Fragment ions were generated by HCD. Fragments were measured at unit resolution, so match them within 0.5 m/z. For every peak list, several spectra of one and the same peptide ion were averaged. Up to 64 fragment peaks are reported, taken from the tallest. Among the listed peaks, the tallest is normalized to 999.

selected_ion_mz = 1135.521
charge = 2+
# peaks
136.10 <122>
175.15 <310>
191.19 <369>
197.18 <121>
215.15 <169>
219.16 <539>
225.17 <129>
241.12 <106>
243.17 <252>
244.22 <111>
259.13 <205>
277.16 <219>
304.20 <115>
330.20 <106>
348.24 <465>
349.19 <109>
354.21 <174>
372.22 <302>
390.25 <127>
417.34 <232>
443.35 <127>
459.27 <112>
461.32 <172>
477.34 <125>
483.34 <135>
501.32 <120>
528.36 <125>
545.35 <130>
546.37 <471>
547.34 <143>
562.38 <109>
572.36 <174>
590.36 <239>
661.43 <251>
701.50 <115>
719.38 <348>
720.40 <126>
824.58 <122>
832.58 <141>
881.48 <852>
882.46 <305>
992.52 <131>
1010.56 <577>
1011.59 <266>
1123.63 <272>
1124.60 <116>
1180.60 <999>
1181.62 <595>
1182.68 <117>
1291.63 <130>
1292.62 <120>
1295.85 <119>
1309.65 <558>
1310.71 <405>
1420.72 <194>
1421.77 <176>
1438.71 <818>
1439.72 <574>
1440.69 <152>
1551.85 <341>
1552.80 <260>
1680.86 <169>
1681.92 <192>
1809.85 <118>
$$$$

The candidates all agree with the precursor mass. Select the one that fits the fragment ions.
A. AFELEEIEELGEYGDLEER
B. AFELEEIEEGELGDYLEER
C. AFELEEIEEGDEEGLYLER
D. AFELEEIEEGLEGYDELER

Candidate D: AFELEEIEEGLEGYDELER. How many b and y ions match? 19 for A, 19 for B, 17 for C and 22 for D.

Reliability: confident, 99%
Fragment assignments:
- y1, 175.15
- y2, 304.20
- y3, 417.34
- y4, 546.37
- y5, 661.43
- y6, 824.58
- y7, 881.48
- y8, 1010.56
- y9, 1123.63
- y10, 1180.60
- y11, 1309.65
- y12, 1438.71
- y13, 1551.85
- y14, 1680.86
- y15, 1809.85
- b2, 219.16
- b3, 348.24
- b4, 461.32
- b5, 590.36
- b6, 719.38
- b7, 832.58
- y4-H2O, 528.36
- y8-H2O, 992.52
- y11-H2O, 1291.63
- y12-H2O, 1420.72
- b3-H2O, 330.20
- b4-H2O, 443.35
- b5-H2O, 572.36
- b6-H2O, 701.50
- a2, 191.19
- a5 or y9^2, 562.38
- immonium Y, 136.10
- y4 iso1, 547.34
- b6 iso1, 720.40
- y7 iso1, 882.46
- y8 iso1, 1011.59
- y9 iso1, 1124.60
- y10 iso1, 1181.62
- y11 iso1, 1310.71
- y12-H2O iso1, 1421.77
- y12 iso1, 1439.72
- y13 iso1, 1552.80
- y14 iso1, 1681.92